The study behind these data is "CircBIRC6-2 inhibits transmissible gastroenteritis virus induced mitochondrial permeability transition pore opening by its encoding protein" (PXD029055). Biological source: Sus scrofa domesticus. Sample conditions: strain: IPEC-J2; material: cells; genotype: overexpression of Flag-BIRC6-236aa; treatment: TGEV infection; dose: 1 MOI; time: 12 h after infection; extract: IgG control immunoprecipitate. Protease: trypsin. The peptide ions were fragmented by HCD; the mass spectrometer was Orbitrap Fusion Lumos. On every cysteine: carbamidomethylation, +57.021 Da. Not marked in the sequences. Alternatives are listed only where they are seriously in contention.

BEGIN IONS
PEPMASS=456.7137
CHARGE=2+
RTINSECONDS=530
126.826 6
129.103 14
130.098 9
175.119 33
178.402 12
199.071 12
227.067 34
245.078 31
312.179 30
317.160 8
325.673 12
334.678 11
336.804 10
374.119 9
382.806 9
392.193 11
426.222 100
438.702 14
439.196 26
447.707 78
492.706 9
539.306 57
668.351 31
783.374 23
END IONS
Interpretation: EDEINHR - almost certain
Modifications: none
Chemical formula: C36H57N13O15
Error: +3.4 ppm
Intensity explained: 78%
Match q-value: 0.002
Cleavage: one end was not made by the enzyme
Assignments: y1 (175.119), y2 (312.179), y3 (426.222), y4 (539.306), y5 (668.351), y5^2 (334.678), y6 (783.374), y6^2 (392.193), b2 (245.078), b3 (374.119), y5-H2O^2 (325.673), b2-H2O (227.067), p-H2O^2 (447.707)